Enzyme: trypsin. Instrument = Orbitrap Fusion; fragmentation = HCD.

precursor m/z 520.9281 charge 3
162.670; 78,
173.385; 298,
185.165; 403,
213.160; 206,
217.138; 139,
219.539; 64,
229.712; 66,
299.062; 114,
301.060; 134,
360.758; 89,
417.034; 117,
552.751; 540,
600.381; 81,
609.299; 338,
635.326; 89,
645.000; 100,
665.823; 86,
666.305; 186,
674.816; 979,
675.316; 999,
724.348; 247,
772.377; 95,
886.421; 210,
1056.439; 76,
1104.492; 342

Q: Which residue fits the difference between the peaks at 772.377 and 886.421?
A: Delta = 114.044; match: asparagine (N) (residue mass 114.043).

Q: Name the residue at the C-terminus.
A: Arginine (R).

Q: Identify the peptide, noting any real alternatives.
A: IVMISMNHETMVR
Confidence: almost certain

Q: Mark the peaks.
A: 185.165 -> a(2); 213.160 -> b(2); 552.751 -> y(9)²⁺; 609.299 -> y(10)²⁺; 635.326 -> y(5); 666.305 -> y(11)-NH3²⁺; 674.816 -> y(11)²⁺; 675.316 -> y(11)²⁺ isotope; 724.348 -> y(12)²⁺; 772.377 -> y(6); 886.421 -> y(7); 1104.492 -> y(9)

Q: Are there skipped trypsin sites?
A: Zero missed sites.

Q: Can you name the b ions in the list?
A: b2.